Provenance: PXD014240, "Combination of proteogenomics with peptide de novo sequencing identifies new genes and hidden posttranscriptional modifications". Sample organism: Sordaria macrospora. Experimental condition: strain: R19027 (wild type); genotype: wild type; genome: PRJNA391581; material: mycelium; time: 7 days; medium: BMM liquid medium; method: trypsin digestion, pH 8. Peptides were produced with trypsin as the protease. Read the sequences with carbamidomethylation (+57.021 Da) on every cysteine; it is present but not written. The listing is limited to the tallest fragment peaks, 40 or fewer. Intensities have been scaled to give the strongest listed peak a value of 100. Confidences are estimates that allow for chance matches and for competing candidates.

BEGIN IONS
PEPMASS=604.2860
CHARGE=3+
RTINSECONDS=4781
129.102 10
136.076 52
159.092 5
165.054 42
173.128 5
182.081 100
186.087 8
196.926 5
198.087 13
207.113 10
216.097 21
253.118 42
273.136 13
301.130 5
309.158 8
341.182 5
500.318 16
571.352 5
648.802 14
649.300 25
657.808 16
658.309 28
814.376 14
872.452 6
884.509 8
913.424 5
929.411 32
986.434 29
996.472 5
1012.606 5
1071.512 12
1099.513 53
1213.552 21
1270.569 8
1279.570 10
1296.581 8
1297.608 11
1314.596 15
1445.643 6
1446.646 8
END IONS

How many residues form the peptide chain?
The peptide is 15 residues long.

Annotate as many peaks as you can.
y1 +Y	182.081
y2 +A	253.118
b2 +NW	301.130
b6	814.376
b7 +D	929.411
b8 +G	986.434
b9 +L	1099.513
b10 +N	1213.552
b11 +T	1314.596
b11(2+)	657.808
b12 +M	1445.643
b11-H2O	1296.581
b11-H2O(2+)	648.802
b11-NH3(2+)	649.300
a2	273.136
a9	1071.512
NT-H2O internal	198.087
NT internal	216.097
Imm-Y	136.076
Imm-W	159.092
b12 isotope	1446.646

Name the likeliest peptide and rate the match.
- NWDRELDGLNTMIAY (0.99)

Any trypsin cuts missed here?
1: after R4.

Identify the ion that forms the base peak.
m/z 182.081 is due to y1, that is, the last residue (Y), charge 1+.

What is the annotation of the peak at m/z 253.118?
Ion y2 is the peak at m/z 253.118: the last 2 residues (AY), charge 1+.

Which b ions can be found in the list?
b2, b6, b7, b8, b9, b10, b11 and b12.